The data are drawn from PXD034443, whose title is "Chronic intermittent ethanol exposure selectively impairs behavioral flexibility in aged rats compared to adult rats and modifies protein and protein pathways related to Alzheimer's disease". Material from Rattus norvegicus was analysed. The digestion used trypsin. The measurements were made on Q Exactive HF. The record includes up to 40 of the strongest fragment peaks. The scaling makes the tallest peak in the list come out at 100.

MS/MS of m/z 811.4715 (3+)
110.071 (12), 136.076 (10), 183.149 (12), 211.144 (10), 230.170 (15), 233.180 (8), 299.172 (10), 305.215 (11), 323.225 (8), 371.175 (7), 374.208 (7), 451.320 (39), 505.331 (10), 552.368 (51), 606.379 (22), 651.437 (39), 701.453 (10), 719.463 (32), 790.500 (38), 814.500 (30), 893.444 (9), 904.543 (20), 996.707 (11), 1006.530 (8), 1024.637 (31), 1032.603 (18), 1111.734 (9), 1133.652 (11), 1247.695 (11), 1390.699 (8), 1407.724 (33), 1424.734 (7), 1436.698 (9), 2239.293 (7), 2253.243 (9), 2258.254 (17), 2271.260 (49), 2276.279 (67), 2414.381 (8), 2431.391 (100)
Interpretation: [+304.2071]-NQW[+31.9898]QLSLDDLK[+304.2071]K[+304.2071], probability 35%
Peak assignments:
y1 451.320
tag ion 305.215
y3 996.707
b9 1436.698
y4 1111.734
b4 893.444
b5 1006.530